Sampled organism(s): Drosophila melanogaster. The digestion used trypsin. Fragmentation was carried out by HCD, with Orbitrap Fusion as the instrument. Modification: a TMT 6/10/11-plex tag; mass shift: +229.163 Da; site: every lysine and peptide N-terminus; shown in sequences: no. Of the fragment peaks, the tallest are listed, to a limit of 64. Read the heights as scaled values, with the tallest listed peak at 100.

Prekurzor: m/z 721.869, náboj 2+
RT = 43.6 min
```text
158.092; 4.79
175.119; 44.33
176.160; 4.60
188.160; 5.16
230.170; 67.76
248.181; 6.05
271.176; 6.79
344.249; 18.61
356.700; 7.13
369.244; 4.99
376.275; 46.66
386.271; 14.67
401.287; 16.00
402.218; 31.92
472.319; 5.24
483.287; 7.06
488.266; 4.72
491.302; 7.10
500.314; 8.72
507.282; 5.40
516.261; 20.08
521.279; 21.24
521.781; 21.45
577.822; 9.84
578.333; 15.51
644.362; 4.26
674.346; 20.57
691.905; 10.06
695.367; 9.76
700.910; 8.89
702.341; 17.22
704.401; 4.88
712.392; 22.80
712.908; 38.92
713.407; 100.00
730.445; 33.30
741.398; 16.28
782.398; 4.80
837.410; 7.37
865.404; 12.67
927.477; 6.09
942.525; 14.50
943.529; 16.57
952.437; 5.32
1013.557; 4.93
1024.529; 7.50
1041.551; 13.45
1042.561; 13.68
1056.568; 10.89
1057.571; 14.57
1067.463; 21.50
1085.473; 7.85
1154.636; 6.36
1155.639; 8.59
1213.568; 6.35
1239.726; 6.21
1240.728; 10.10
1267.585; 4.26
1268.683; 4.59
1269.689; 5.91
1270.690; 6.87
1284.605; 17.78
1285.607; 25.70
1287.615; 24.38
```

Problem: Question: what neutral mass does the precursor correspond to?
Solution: In daltons, 1441.723, from (m/z − 1.00728) × 2.

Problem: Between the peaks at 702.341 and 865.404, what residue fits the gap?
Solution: Observed 163.063, residue mass 163.063, matched to tyrosine (Y).

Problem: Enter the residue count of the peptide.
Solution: Peptide length = 8 residues.

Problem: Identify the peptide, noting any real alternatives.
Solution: GDNWYSDK - very high, 99%

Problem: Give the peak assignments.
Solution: 230.17 (whole tag), 376.28 (y1), 402.22 (b2), 488.27 (a3), 491.30 (y2), 516.26 (b3), 578.33 (y3), 674.35 (a4), 702.34 (b4), 741.40 (y4), 837.41 (a5), 865.40 (b5), 927.48 (y5), 952.44 (b6), 1067.46 (b7)
Likely co-fragmented peptide: RNPDSLELIR (2+), giving 175.12 (y1), 401.29 (y3), 500.31 (b2), 712.39 (b4), 730.45 (y6), 942.53 (y8), 1041.55 (b7), 1056.57 (y9), 1154.64 (b8)